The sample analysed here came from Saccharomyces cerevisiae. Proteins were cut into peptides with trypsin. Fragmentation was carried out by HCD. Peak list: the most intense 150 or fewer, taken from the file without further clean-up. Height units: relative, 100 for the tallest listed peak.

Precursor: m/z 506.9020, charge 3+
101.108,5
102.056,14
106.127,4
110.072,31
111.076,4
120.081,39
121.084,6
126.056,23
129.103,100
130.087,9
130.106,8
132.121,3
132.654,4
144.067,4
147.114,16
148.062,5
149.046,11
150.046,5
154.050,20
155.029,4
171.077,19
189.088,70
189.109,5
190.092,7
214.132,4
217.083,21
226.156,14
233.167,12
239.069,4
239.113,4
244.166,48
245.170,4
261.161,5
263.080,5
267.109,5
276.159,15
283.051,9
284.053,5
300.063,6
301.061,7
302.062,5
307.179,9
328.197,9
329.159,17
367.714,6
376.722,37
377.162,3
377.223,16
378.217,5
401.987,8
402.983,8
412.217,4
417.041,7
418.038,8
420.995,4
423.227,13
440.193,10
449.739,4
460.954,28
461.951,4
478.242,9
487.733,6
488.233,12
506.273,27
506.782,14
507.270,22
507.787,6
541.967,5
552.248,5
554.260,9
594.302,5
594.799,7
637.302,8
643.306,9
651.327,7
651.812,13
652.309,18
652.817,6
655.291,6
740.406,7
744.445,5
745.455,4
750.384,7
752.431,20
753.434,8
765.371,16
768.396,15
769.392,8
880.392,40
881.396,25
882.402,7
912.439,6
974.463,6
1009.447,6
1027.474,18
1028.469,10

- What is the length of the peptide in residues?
  Residue count: 13.

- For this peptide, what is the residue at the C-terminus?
  E = glutamate.

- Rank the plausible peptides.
  SEDGRPPQNDFKE
Confidence in the match: almost certain, 99%
Could also be: n/a

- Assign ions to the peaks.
  101.108 immonium K, 102.056 immonium E, 120.081 immonium F, 121.084 immonium F M+1, 148.062 y1, 189.088 a2, 190.092 a2 M+1, 217.083 b2, 276.159 y2, 329.159 internal-DGR, 423.227 y3, 487.733 y8++, 552.248 internal-PPQND, 594.302 y10++, 594.799 y10++ M+1, 643.306 y11-NH3++, 651.812 y11++, 652.309 y11++ M+1, 974.463 y8

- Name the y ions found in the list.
  y1, y2, y3, y8, y10 and y11.

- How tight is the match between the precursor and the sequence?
  Theoretical m/z 506.8988; mass error +6.3 ppm.

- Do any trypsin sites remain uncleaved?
  1: after K12.